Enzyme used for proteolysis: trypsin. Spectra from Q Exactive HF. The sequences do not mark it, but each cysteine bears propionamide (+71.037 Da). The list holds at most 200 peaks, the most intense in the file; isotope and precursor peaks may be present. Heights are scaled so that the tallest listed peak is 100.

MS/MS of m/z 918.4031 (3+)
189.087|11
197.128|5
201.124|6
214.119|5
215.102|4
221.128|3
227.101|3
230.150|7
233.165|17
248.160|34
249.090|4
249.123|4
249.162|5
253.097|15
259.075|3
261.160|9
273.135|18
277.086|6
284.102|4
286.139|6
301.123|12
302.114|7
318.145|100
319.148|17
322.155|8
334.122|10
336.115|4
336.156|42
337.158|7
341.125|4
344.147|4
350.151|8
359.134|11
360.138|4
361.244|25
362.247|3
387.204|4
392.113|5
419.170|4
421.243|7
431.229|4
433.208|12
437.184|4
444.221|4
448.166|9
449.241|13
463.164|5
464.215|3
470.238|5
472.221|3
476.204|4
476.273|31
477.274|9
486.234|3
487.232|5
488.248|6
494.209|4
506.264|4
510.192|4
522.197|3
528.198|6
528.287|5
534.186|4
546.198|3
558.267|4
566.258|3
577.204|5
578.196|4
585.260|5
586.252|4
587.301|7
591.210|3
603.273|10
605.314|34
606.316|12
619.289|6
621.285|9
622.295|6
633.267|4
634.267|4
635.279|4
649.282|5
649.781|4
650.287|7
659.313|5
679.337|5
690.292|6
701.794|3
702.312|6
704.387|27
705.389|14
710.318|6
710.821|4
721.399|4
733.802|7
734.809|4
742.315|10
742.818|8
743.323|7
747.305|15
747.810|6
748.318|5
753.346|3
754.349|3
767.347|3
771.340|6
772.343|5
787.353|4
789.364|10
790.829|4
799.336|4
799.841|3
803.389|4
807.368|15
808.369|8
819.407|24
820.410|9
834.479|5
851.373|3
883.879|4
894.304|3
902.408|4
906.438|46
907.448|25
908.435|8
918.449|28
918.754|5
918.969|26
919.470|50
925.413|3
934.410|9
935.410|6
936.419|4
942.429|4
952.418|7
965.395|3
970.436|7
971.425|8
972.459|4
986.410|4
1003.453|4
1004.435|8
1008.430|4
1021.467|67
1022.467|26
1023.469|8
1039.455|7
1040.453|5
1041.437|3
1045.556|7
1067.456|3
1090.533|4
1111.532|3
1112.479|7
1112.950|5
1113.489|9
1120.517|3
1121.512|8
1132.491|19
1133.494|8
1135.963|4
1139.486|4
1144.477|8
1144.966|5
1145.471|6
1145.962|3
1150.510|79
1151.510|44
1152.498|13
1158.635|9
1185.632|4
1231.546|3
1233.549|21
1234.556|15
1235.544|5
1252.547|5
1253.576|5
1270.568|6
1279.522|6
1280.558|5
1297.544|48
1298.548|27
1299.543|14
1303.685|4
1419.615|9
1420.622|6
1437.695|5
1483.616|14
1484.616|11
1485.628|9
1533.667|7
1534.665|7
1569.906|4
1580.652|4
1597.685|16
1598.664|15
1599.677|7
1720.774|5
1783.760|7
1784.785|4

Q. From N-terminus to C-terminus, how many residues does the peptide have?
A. 23 amino acid residues.

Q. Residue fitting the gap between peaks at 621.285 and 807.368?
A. Difference 186.083, in line with tryptophan (W) (residue mass 186.079).

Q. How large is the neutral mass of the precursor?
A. It is 2752.187 Da, since (m/z − 1.00728) × 3 gives that value.

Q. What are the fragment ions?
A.
mz,ion
248.16,y2
361.24,y3
476.27,y4
605.31,y5
704.39,y6
819.41,y7
906.44,y8
1021.47,y9
1150.51,y10
1297.54,y11
649.28,y11^2
1483.62,y12
742.32,y12^2
1597.69,y13
799.34,y13^2
1783.76,y15
189.09,b2
336.16,b3
449.24,b4
506.26,b5
621.29,b6
807.37,b7
970.44,b8
1270.57,b11
230.15,y2-H2O
587.30,y5-H2O
1003.45,y9-H2O
1004.44,y9-NH3
1132.49,y10-H2O
1233.55,y11-CH4SO
1279.52,y11-H2O
710.32,y12-CH4SO^2
733.80,y12-NH3^2
1533.67,y13-CH4SO
1580.65,y13-NH3
790.83,y13-NH3^2
883.88,y15-NH3^2
965.40,y16-NH3^2
1144.48,y19-NH3^2
318.15,b3-H2O
431.23,b4-H2O
488.25,b5-H2O
603.27,b6-H2O
789.36,b7-H2O
952.42,b8-H2O
1039.46,b9-H2O
1252.55,b11-H2O
421.24,a4
942.43,a8
214.12,internal VN
215.10,internal DV
221.13,internal TF-CO
233.17,internal FL-CO
249.09,internal M(ox)E-CO
249.12,internal TF
259.08,internal M(ox)E-H2O
261.16,internal FL
277.09,internal M(ox)E
286.14,internal LGD
302.11,internal DW
322.16,internal WY-CO
334.12,internal WM(ox)
344.15,internal DVE
350.15,internal WY
359.13,internal GDW
392.11,internal M(ox)ED
419.17,internal WYS-H2O
433.21,internal FLGD
437.18,internal WYS
448.17,internal NWM(ox)
463.16,internal WM(ox)E
464.22,internal YSVN
472.22,internal LGDW
487.23,internal SVNW
522.20,internal GDWY
577.20,internal NWM(ox)E
249.16,y2+i
319.15,b3-H2O+i
337.16,b3+i
360.14,internal GDW+i
362.25,y3+i
477.27,y4+i
606.32,y5+i
649.78,y11^2+i
705.39,y6+i
710.82,y12-CH4SO^2+i
742.82,y12^2+i
743.32,y12^2+2i
799.84,y13^2+i
808.37,b7+i
820.41,y7+i
907.45,y8+i
1022.47,y9+i
1023.47,y9+2i
1040.45,b9-H2O+i
1133.49,y10-H2O+i
1151.51,y10+i
1234.56,y11-CH4SO+i
1298.55,y11+i
1299.54,y11+2i
1484.62,y12+i
1485.63,y12+2i
1534.67,y13-CH4SO+i

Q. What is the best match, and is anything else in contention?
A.
- STFLGDWYSVNWM(ox)EDSDVEDLTK (99%)